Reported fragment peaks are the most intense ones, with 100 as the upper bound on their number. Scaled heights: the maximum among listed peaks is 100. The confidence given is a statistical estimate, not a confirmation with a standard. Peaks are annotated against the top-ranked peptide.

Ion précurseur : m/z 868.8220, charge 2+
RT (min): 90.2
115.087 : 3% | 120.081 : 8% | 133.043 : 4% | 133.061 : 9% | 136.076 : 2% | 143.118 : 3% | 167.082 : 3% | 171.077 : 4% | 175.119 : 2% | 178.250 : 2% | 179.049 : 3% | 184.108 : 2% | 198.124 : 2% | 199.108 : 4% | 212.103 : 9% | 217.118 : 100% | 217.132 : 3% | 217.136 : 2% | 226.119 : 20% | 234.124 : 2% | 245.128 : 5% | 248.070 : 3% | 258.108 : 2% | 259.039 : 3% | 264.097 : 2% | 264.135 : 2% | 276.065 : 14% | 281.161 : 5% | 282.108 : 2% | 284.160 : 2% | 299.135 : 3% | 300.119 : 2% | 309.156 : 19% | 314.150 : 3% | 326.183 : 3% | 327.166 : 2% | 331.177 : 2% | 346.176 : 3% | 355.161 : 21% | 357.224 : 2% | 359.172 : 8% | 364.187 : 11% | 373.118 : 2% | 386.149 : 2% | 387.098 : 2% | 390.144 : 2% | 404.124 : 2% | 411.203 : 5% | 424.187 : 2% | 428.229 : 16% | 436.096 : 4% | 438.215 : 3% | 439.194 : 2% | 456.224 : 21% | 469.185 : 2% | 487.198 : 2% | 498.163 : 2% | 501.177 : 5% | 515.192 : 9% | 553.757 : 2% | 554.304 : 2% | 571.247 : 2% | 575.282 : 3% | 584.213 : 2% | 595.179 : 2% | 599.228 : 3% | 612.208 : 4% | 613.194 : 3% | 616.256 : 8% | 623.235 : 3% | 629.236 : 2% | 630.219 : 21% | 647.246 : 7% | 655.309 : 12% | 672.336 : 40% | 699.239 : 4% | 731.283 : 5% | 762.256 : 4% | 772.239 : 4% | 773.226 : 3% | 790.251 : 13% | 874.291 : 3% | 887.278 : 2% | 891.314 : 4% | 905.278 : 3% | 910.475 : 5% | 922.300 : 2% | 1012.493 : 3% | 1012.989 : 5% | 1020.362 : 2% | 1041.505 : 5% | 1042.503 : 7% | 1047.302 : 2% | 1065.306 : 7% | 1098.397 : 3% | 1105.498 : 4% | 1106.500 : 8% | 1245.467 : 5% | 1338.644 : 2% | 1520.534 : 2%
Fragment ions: {"217.118": "y2", "364.187": "y3", "575.282": "y5", "672.336": "y6", "276.065": "b2", "373.118": "b3", "501.177": "b4", "630.219": "b5", "790.251": "b6", "905.278": "b7", "1065.306": "b8", "1520.534": "b12", "199.108": "y2-H2O", "346.176": "y3-H2O", "655.309": "y6-NH3", "612.208": "b5-H2O", "613.194": "b5-NH3", "772.239": "b6-H2O", "773.226": "b6-NH3", "1047.302": "b8-H2O", "248.070": "a2", "762.256": "a6", "184.108": "internal PN-CO", "198.124": "internal PQ-CO", "212.103": "internal PN", "217.132": "internal FP-CO", "226.119": "internal PQ", "245.128": "internal FP", "258.108": "internal QE", "309.156": "internal PPN", "355.161": "internal PQE", "359.172": "internal PNF", "386.149": "internal C[+57.0215]PQ", "436.096": "internal C[+57.0215]DC[+57.0215]", "456.224": "internal PPNF", "469.185": "internal C[+57.0215]PPN", "515.192": "internal C[+57.0215]PQE", "120.081": "imm. F", "133.043": "imm. C(cam)"}
What it could be:
* DC[+57.0215]PQEC[+57.0215]DC[+57.0215]PPNFPT (confidence 99%)
Monoisotopic mass: 1735.6276 Da
Precursor error: +1.0 ppm
Bond coverage: 10 of 13
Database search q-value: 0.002
Protein: Fibromodulin (FMOD, Q06828)
Protein positions: 75-88
Specificity: one end was not made by the enzyme

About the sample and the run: The specimen is from Homo sapiens. The sample: material: intervertebral disc; extract: 4M guanidine hydrochloride extract, tryptic peptides; fraction: high pH reversed-phase fraction 2. The protease used was trypsin. Instrument used: Orbitrap Fusion Lumos. Fragmentation used: HCD.